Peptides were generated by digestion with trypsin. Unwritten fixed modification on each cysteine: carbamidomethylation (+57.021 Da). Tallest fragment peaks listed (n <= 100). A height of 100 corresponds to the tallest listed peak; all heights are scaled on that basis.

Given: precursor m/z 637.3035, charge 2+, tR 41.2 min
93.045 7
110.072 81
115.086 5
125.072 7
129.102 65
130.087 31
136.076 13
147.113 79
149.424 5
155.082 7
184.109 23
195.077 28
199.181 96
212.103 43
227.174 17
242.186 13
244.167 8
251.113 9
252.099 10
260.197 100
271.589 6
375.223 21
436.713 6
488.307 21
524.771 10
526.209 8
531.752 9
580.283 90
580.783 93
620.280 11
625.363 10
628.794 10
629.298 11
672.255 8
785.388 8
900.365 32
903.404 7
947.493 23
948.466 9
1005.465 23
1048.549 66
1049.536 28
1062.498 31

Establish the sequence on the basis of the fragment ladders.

The precursor at m/z 637.3035, charge 2+, has a neutral mass of 1272.592 Da.

The y-ion series, read from the C-terminus, with a start of 19.018 (water plus a proton):
y1 147.113: +128.095 = K
y2 260.197: +113.084 = L/I
y3 375.223: +115.026 = D
y4 488.307: +113.084 = L/I
y5 625.363: +137.056 = H
y6 785.388: +160.025 = C(+57.02)
y7 948.466: +163.078 = Y
y? 1062.498: +114.032 = perhaps N, or G + G
What is left from the last y ion to MH+: 211.10 = a gap that could be N + P

Sequence with mass gaps: [211.10 Da][114.032 Da]YCHLDLK. Each L may be isoleucine.

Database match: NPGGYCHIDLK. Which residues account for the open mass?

211.10: NP, 211.096 by calculation
114.032: GG, 114.043 by calculation
Its calculated mass is 1272.592 Da, and the precursor gives 1272.592.

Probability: 99%
Peak labels: H immonium = 110.07 | y1-H2O = 129.10 | y1-NH3 = 130.09 | Y immonium = 136.08 | y1 = 147.11 | internal-PG = 155.08 | a2 = 184.11 | b2-NH3 = 195.08 | b2 = 212.10 | y2-H2O = 242.19 | b3-H2O = 251.11 | b3-NH3 = 252.10 | y2 = 260.20 | y3 = 375.22 | y4 = 488.31 | internal-CHID = 526.21 | y9++ = 531.75 | y10++ = 580.28 | y10++ isotope = 580.78 | y5 = 625.36 | p-NH3++ = 628.79 | p-NH3++ isotope = 629.30 | internal-PGGYCH = 672.26 | y6 = 785.39 | y7 = 948.47 | y8 = 1005.47 | y9 = 1062.50